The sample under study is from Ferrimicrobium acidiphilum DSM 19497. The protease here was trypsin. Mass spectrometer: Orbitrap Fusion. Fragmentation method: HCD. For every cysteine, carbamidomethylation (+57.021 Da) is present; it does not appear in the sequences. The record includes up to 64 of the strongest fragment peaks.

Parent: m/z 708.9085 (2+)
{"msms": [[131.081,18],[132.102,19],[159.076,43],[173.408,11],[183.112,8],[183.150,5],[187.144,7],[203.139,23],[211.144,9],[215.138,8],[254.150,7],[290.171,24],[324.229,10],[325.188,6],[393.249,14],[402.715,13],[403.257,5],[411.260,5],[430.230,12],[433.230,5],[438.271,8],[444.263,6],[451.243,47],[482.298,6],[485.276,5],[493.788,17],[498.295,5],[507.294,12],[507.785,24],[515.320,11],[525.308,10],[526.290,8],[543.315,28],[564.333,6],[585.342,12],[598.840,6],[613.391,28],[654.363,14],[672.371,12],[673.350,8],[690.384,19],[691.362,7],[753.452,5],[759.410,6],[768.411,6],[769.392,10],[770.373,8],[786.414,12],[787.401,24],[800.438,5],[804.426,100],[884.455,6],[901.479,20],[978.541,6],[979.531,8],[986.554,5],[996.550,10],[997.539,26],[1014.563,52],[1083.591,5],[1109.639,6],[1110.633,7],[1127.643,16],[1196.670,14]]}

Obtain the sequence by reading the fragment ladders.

With m/z 708.9085 and charge 2+, the precursor has a neutral mass of 1415.802 Da.

Starting from water plus a proton (19.018), the y series reads from the C-terminus:
y1 132.102: +113.084 = L/I
y2 203.139: +71.037 = A
y3 290.171: +87.032 = S
y4 403.257: +113.086 = L/I
y6 613.391: +210.134 = a gap that could be L/I + P
From: last y ion; to: whole peptide (MH+); difference: 803.42 = a gap that this step does not resolve

b ladder as read from the N-terminus, with a proton (1.007) as the base:
b2 215.138: +214.131 = a gap that could be L/I + T
b4 430.230: +215.092 = a gap that could be N + T, or Q + S
b5 543.315: +113.085 = L/I
b6 690.384: +147.069 = F
b7 804.426: +114.042 = N
b8 901.479: +97.053 = P
b9 1014.563: +113.084 = L/I
b10 1127.643: +113.080 = L/I
Remaining mass between the last b ion and MH+ - H2O: 271.16 = a gap that this step does not resolve

Combined: [gap 214.131][gap 215.092]LFNPLLSAL. These steps give only the mass of each gap. L stands for leucine or isoleucine, which have the same mass.

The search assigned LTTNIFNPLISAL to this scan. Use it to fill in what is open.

214.131 = LT (calculated 214.132)
215.092 = TN (calculated 215.091)
Total: 1415.802 Da calculated, 1415.802 Da from the precursor.

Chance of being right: 99%
Fragment annotation: 132.10 y1 | 203.14 y2 | 290.17 y3 | 403.26 y4 | 613.39 y6 | 215.14 b2 | 430.23 b4 | 543.32 b5 | 690.38 b6 | 804.43 b7 | 901.48 b8 | 1014.56 b9 | 1127.64 b10 | 525.31 b5-H2O | 526.29 b5-NH3 | 672.37 b6-H2O | 673.35 b6-NH3 | 786.41 b7-H2O | 787.40 b7-NH3 | 884.46 b8-NH3 | 996.55 b9-H2O | 997.54 b9-NH3 | 1109.64 b10-H2O | 1110.63 b10-NH3 | 1196.67 b11-H2O | 187.14 a2 | 515.32 a5 | 131.08 int SA-CO | 159.08 int SA | 183.15 int PL-CO | 211.14 int PL | 324.23 int PLI | 325.19 int NPL | 411.26 int PLIS | 438.27 int NPLI | 482.30 int PLISA